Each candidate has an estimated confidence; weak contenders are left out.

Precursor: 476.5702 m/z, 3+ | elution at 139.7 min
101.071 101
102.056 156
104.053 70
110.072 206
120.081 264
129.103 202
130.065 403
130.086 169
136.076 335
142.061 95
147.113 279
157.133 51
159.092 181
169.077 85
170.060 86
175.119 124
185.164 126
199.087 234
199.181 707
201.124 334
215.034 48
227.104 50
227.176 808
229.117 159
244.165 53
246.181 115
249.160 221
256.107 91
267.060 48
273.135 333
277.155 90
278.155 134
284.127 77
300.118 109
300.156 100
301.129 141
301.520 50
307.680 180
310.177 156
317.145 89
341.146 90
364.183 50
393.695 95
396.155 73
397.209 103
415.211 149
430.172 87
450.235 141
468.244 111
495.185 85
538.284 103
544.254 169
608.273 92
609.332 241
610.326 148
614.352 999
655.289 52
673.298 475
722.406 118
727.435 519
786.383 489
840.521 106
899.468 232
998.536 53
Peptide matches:
1. NWEVLLEEHMK [99%]
Calculated monoisotopic mass: 1426.6915 Da; Explained intensity: 32%; Bond coverage: 9 of 10; Taxon: Gallus gallus
Explained peaks:
101.071 101 unknown
102.056 156 imm E
104.053 70 imm M
110.072 206 imm H
120.081 264 unknown
129.103 202 y1-H2O
130.065 403 unknown
130.086 169 y1-NH3
136.076 335 unknown
142.061 95 unknown
147.113 279 y1
157.133 51 unknown
159.092 181 imm W
169.077 85 unknown
170.060 86 unknown
175.119 124 unknown
185.164 126 unknown
199.087 234 unknown
199.181 707 unknown
201.124 334 unknown
215.034 48 unknown
227.104 50 unknown
227.176 808 unknown
229.117 159 unknown
244.165 53 unknown
246.181 115 unknown
249.160 221 unknown
256.107 91 unknown
267.060 48 unknown
273.135 333 a2
277.155 90 unknown
278.155 134 y2
284.127 77 unknown
300.118 109 unknown
300.156 100 unknown
301.129 141 b2
301.520 50 unknown
307.680 180 unknown
310.177 156 unknown
317.145 89 unknown
341.146 90 unknown
364.183 50 unknown
393.695 95 y6²⁺
396.155 73 internal EEH
397.209 103 unknown
415.211 149 y3
430.172 87 b3
450.235 141 y7²⁺
468.244 111 unknown
495.185 85 unknown
538.284 103 unknown
544.254 169 y4
608.273 92 unknown
609.332 241 unknown
610.326 148 unknown
614.352 999 unknown
655.289 52 y5-H2O
673.298 475 y5
722.406 118 unknown
727.435 519 unknown
786.383 489 y6
840.521 106 unknown
899.468 232 y7
998.536 53 y8

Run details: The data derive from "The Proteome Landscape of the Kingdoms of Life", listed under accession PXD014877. Digested with trypsin. Mass spectrometer Q Exactive, fragmentation HCD.